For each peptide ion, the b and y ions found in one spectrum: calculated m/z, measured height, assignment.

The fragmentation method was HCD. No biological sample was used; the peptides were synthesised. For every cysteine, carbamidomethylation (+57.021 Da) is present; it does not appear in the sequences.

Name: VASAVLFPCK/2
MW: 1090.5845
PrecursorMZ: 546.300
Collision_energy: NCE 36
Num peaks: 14
147.113 30 y1
171.113 242 b2
258.145 184 b3
307.143 141 y2
329.182 74 b4
404.196 999 y3
428.250 14 b5
541.334 2 b6
551.265 264 y4
664.349 118 y5
763.417 72 y6
834.454 30 y7
921.486 75 y8
992.523 32 y9

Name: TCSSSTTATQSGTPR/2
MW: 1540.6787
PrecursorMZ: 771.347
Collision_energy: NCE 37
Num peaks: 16
175.119 80 y1
262.086 673 b2
272.172 338 y2
349.118 162 b3
373.219 59 y3
430.241 137 y4
436.150 28 b4
517.273 290 y5
645.331 256 y6
746.379 546 y7
817.416 608 y8
918.464 687 y9
1019.512 636 y10
1106.544 532 y11
1193.576 474 y12
1280.608 999 y13

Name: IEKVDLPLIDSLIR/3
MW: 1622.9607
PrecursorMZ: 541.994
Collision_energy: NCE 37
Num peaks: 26
175.119 188 y1
201.147 2 y3++
243.134 76 b2
288.203 78 y2
293.166 14 b5++
349.708 16 b6++
371.229 30 b3
398.234 56 b7++
401.287 70 y3
454.776 9 b8++
463.787 39 y8++
470.297 53 b4
488.319 678 y4
520.329 2 y9++
585.324 159 b5
603.346 999 y5
691.424 5 y12++
698.408 246 b6
716.430 669 y6
795.461 76 b7
829.514 197 y7
908.545 111 b8
926.567 94 y8
1039.651 10 y9
1154.678 11 y10
1253.746 7 y11

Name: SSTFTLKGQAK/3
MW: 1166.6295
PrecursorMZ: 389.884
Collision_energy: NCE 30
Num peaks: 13
147.113 999 y1
175.071 208 b2
218.150 342 y2
373.232 236 y7++
403.230 543 y4
423.187 51 b4
446.766 305 y8++
497.290 264 y9++
531.325 595 y5
540.806 91 y10++
644.409 307 y6
745.457 605 y7
892.525 225 y8

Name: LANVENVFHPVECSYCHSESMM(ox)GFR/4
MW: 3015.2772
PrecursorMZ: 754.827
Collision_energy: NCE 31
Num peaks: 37
175.119 263 y1
185.128 839 b2
299.171 594 b3
379.209 112 y3
398.240 77 b4
526.244 62 y4
549.229 174 y9++
629.244 125 y10++
657.285 30 y5
664.928 41 y16+++
686.305 34 b17+++
710.615 133 y17+++
710.776 31 y11++
744.317 173 y6
759.638 49 y18+++
830.675 120 y20+++
831.021 220 b21+++
834.307 74 y13++
873.359 166 y7
873.689 261 y21+++
887.462 58 b8
898.828 177 y14++
906.712 102 y22+++
944.726 182 y23+++
948.062 57 b24+++
960.391 386 y8
968.405 125 y24+++
996.889 999 y16++
1065.418 240 y17++
1097.450 152 y9
1138.953 117 y18++
1245.508 58 y20++
1246.027 73 b21++
1257.481 76 y10
1310.030 34 y21++
1507.576 35 y12
1796.650 29 y14

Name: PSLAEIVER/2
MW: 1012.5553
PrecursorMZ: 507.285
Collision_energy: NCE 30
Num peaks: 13
175.119 181 y1
185.092 632 b2
298.176 285 b3
304.162 45 y2
369.213 148 b4
403.230 155 y3
498.256 160 b5
516.314 288 y4
611.340 35 b6
645.357 580 y5
716.394 999 y6
829.478 769 y7
916.510 998 y8

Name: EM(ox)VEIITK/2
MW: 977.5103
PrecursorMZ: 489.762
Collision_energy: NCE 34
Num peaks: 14
147.113 405 y1
248.160 999 y2
277.085 150 b2
351.723 18 y6++
361.245 477 y3
376.154 45 b3
425.241 40 y7++
474.329 284 y4
505.196 25 b4
603.371 313 y5
618.280 11 b5
702.440 403 y6
731.364 1 b6
849.475 10 y7

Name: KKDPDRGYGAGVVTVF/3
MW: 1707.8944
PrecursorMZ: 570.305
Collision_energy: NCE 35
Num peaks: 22
129.102 430 b2++
166.086 999 y1
257.197 80 b2
265.155 210 y2
366.202 10 y3
372.224 166 b3
480.749 9 b8++
509.259 21 b9++
544.778 64 b10++
563.306 5 y11++
573.289 421 b11++
584.304 15 b5
622.823 959 b12++
672.357 362 b13++
722.881 255 b14++
740.405 7 b6
749.419 7 y8
772.415 53 b15++
960.490 13 b8
1017.511 7 b9
1088.548 8 b10
1145.570 8 b11